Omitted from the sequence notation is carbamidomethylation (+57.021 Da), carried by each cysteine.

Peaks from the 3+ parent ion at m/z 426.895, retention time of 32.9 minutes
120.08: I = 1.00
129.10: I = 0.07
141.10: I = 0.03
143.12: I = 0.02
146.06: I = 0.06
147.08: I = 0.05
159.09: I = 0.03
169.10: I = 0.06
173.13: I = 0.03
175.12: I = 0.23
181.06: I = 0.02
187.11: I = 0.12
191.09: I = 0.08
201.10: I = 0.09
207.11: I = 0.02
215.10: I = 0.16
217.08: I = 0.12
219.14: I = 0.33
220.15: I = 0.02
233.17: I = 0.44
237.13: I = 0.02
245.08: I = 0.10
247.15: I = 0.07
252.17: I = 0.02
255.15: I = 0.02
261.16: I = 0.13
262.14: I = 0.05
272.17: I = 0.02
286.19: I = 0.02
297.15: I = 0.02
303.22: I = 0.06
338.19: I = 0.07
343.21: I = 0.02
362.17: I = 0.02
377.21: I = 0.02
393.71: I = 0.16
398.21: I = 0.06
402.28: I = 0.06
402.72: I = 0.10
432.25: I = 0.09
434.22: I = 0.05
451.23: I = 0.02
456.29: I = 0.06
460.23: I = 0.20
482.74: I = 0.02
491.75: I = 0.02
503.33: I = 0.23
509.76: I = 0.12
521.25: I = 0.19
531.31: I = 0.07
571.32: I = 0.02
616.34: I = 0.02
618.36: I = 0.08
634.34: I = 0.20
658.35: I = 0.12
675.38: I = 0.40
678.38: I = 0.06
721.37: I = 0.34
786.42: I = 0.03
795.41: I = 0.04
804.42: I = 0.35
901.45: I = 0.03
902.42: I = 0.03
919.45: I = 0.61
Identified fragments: [(120.08, "immonium F"), (187.11, "internal-VD-CO"), (215.10, "internal-VD"), (217.08, "internal-DT"), (233.17, "a2"), (245.08, "internal-DE"), (247.15, "internal-FV"), (252.17, "y4 2+"), (261.16, "b2"), (286.19, "y2-NH3"), (303.22, "y2"), (338.19, "y6 2+"), (362.17, "internal-FVD"), (393.71, "y7-H2O 2+"), (402.28, "y3"), (402.72, "y7 2+"), (451.23, "y8-H2O 2+"), (460.23, "y8 2+"), (503.33, "y4"), (509.76, "y9 2+"), (618.36, "y5"), (658.35, "y6-NH3"), (675.38, "y6"), (786.42, "y7-H2O"), (804.42, "y7"), (902.42, "y8-NH3"), (919.45, "y8")]
Peptide candidates: {"LFVDEGDTVKR": 0.99}
Modifications: none; Chemical formula: C56H91N15O19; Monoisotopic mass: 1277.6616 Da; Intensity explained: 65%; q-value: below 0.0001; Species: Brucella abortus; Neutral mass: 1277.663 Da; Order taken from the database: L1-F2, K10-R11

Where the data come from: The specimen is from Brucella abortus. Sample details: strain: 104-M; material: cells. The peptides result from digestion with trypsin. Data were collected on Q Exactive.